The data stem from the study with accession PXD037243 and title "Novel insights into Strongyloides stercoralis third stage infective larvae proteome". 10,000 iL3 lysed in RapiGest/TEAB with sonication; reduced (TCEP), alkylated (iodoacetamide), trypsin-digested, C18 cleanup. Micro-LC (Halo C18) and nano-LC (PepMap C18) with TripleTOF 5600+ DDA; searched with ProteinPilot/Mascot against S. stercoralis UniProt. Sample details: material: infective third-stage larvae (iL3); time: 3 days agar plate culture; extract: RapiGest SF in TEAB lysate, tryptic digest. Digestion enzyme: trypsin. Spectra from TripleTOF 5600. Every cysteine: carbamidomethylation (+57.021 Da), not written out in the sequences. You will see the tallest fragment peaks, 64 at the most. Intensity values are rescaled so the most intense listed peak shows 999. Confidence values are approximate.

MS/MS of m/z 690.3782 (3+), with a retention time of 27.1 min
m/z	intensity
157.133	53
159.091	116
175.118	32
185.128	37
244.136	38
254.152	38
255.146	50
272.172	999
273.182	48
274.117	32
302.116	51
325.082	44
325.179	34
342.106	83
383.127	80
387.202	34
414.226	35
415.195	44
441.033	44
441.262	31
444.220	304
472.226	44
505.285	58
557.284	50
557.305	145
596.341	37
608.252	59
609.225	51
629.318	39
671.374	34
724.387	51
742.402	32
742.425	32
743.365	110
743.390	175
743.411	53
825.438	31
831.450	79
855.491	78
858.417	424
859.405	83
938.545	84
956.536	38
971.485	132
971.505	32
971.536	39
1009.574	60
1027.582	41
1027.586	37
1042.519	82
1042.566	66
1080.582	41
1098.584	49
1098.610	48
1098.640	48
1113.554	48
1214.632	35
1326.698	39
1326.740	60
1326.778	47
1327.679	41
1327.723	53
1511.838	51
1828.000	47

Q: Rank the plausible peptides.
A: ALSAAQSLLTAALDWLGDPR
Confidence: confident

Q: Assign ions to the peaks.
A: 272.17 y2 | 858.42 y7 | 444.22 y4 | 743.39 y6 | 557.31 y5 | 971.49 y8 | 159.09 W immonium | 938.55 b10-H2O | 1042.52 y9 | 855.49 b9 | 1009.57 b11-H2O | 1326.74 b14 | 157.13 a2 | 724.39 b8-H2O | 255.15 y2-NH3 | 557.28 y10++ | 1098.61 b12 | 1113.55 y10 | 415.20 internal-LDW | 1027.58 b11 | 1327.68 y12 | 629.32 b7 | 254.15 b3-H2O | 956.54 b10 | 185.13 b2 | 1214.63 y11 | 387.20 y3 | 742.40 b8 | 175.12 y1

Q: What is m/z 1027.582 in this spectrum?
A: The peak at m/z 1027.582 is assigned to b11, which represents the first 11 residues (ALSAAQSLLTA), charge 1+.

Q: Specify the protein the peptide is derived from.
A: Vinculin (A0AAF5DQA0), residues 421 to 440 (not unique: other genes encoding it, 2).